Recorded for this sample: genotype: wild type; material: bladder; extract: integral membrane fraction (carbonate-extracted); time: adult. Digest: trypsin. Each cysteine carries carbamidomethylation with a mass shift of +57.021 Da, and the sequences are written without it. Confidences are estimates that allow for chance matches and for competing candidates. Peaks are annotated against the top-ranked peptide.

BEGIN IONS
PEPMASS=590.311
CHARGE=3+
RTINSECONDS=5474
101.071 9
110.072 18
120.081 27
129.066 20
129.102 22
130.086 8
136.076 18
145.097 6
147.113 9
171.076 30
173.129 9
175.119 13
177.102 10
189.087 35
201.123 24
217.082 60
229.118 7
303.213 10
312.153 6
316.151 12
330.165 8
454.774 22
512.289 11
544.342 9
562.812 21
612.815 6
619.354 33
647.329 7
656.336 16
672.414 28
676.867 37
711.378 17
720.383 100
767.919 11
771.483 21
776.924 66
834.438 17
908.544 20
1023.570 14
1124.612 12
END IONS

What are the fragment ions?
147.113 (y1), 303.213 (y2), 672.414 (y5), 771.483 (y6), 908.544 (y7), 454.774 (y7^2+), 1023.570 (y8), 512.289 (y8^2+), 1124.612 (y9), 562.812 (y9^2+), 619.354 (y10^2+), 676.867 (y11^2+), 720.383 (y12^2+), 776.924 (y13^2+), 834.438 (y14^2+), 217.082 (b2), 330.165 (b3), 129.102 (y1-H2O), 130.086 (y1-NH3), 711.378 (y12-H2O^2+), 767.919 (y13-H2O^2+), 312.153 (b3-H2O), 189.087 (a2), 173.129 (int(LS-CO)), 201.123 (int(LS)), 229.118 (int(DL)), 316.151 (int(DLS)), 101.071 (immonium Q), 110.072 (immonium H)

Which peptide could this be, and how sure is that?
TDLSDLTDHVQQLRK
How sure: 0.99